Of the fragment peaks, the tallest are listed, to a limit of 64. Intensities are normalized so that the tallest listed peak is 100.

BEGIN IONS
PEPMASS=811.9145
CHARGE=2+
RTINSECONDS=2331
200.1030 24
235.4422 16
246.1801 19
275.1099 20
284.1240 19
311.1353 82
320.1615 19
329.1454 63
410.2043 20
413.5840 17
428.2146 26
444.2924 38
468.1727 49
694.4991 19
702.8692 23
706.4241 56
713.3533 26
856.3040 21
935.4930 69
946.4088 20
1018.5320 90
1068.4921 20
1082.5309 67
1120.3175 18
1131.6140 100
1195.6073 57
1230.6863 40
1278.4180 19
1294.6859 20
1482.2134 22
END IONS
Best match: EAQVIM[+15.9949]NDYVGIVR [90%]
Modified residues: oxidation on M6
Monoisotopic mass: 1621.8134 Da
Precursor error: +0.6 ppm
Share of listed intensity explained: 72%
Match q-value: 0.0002
From protein: L-aspartate oxidase (nadB, Q8KEX1)
Protein's organism: Chlorobaculum tepidum
Observed mass: 1621.814 Da
Residues the ladder does not order: E1-Q3, N7-D8, Y9-V10, G11-R14
Matched peaks: 444.2924 (y4), 706.4241 (y6), 935.4930 (y8), 1082.5309 (y9), 1195.6073 (y10), 1294.6859 (y11), 329.1454 (b3), 428.2146 (b4), 1018.5320 (y9-CH4SO), 1131.6140 (y10-CH4SO), 1230.6863 (y11-CH4SO), 702.8692 (y12-H2O++), 311.1353 (b3-H2O), 410.2043 (b4-H2O), 200.1030 (int(AQ)), 320.1615 (int(YVG))

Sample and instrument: The sample originates from Chlorobaculum tepidum TLS. Conditions of this sample: material: extracellular sulfur globules; time: 20 hours post incubation. The protease here was trypsin. The fragmentation method was HCD.